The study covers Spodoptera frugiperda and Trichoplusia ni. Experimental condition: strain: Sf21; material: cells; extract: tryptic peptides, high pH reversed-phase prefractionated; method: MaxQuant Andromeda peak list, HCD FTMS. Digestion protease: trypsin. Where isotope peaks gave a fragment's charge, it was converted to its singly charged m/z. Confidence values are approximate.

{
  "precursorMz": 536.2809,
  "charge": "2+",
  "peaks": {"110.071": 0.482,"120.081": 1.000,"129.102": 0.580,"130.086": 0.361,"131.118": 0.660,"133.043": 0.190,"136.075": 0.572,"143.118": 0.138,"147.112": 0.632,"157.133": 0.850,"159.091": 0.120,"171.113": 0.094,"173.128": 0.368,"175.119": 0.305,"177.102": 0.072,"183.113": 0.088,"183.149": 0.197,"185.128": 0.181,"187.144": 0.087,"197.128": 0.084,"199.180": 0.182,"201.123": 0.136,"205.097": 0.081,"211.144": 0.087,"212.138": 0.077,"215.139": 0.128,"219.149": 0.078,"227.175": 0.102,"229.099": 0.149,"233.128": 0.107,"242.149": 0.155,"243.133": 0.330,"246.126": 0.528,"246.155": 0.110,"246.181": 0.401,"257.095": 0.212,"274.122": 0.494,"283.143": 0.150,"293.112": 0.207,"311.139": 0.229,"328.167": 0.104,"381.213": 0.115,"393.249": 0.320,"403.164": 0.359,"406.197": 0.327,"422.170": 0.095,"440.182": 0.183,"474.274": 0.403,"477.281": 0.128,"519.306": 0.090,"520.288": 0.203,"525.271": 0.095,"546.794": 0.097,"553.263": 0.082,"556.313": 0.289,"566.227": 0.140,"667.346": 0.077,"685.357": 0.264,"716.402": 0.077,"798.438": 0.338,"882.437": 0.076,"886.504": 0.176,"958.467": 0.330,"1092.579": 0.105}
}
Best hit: IC[Carbamidomethyl]IEYFVK, very high
Modifications: carbamidomethylation on C2 | Formula: C51H78N10O13S | Mass error: +0.2 ppm | Explained intensity: 49% | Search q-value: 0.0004 | Measured neutral mass: 1070.547 Da
Interpreted peaks: imm. F = 120.081, y1-H2O = 129.102, y1-NH3 = 130.086, imm. C(cam) = 133.043, imm. Y = 136.075, y1 = 147.112, a2 = 246.126, y2 = 246.181, b2 = 274.122, y3 = 393.249, int. C[Carbamidomethyl]IE = 403.164, int. IEY = 406.197, int. EYF-H2O = 422.170, int. EYF = 440.182, int. IEYF = 553.263, y4 = 556.313, int. C[Carbamidomethyl]IEY = 566.227, y5-H2O = 667.346, y5 = 685.357, y6 = 798.438, y7 = 958.467